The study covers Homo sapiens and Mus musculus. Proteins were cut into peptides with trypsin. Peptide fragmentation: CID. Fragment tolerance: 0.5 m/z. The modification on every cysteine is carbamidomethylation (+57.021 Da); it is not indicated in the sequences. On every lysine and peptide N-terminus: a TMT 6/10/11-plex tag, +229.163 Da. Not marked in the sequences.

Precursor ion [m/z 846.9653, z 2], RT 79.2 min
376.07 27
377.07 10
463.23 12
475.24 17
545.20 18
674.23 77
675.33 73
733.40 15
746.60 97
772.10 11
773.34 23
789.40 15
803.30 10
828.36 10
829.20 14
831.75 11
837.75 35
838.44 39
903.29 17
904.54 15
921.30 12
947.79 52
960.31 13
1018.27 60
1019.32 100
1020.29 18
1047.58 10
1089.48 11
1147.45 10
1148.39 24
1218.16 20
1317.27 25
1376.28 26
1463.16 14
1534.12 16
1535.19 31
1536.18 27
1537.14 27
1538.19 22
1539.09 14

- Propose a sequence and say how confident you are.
  SPMTSLTPGESK
Probability: 99%

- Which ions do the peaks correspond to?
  {"y1": 376.07, "y2": 463.23, "y7": 960.31, "y8": 1047.58, "y9": 1148.39, "b3": 545.20, "b5": 733.40, "b11": 1317.27, "b6-H2O": 828.36, "prec-H2O²⁺": 837.75}

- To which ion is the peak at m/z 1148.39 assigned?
  The ion observed at m/z 1148.39 is y9. It represents the last 9 residues (TSLTPGESK), charge 1+.

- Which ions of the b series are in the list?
  b3, b5 and b11.

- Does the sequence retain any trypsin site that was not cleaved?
  No, none.